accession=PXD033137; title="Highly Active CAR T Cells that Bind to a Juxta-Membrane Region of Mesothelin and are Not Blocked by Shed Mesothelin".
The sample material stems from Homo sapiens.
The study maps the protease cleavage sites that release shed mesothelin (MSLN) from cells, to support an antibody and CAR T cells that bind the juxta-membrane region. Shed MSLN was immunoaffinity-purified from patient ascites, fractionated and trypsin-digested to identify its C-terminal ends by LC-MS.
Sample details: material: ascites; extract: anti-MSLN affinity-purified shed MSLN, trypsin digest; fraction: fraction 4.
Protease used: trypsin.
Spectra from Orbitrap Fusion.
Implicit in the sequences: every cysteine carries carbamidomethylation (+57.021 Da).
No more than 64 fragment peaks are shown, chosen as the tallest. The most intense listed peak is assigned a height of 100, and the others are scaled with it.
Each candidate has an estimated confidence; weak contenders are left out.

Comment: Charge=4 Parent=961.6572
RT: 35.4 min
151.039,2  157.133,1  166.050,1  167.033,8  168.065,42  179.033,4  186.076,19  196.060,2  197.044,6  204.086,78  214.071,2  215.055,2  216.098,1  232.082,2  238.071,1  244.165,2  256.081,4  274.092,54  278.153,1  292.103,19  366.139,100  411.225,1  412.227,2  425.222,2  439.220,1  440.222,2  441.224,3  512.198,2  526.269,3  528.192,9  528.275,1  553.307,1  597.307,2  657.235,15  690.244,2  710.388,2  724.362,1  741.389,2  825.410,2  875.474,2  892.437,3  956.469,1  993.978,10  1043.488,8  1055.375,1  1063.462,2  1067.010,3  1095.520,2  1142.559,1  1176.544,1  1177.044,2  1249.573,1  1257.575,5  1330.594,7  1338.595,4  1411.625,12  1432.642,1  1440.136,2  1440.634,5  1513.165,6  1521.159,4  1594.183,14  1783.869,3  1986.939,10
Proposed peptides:
1. ALSQQN(HexNAc4Hex5Fuc1NeuAc1)VSMDLATFMK [90%]
PTMs: an N-glycan of composition HexNAc4Hex5Fuc1NeuAc1 on N6
Error: +0.1 ppm
Bond coverage: 9 of 15
Source protein: Mesothelin (MSLN, Q13421)
Residues: 518-533
Species: Homo sapiens
Precursor neutral mass: 3842.600 Da
Order not shown by the fragments: A1-Q5, S8-M9, M15-K16
What each peak is: 278.15: y2; 425.22: y3; 526.27: y4; 597.31: y5; 710.39: y6; 825.41: y7; 1043.49: y9; 1142.56: y10; 528.28: b5; 741.39: b7; 724.36: b7-NH3; 157.13: a2; 244.17: a3; 168.07: ox HexNAc-2H2O; 186.08: ox HexNAc-H2O; 204.09: ox HexNAc; 274.09: ox NeuAc-H2O; 292.10: ox NeuAc; 366.14: ox HexHexNAc; 512.20: ox HexHexNAcFuc; 528.19: ox Hex2HexNAc; 657.24: ox HexHexNAcNeuAc; 892.44: Y0++; 993.98: Y1++; 1067.01: Y1+Fuc++; 1095.52: Y2++; 1176.54: Y3++; 1257.58: Y4++; 1338.60: Y5++; 1783.87: Y0; 1986.94: Y1; 216.10: internal SQ; 1177.04: Y3++ 13C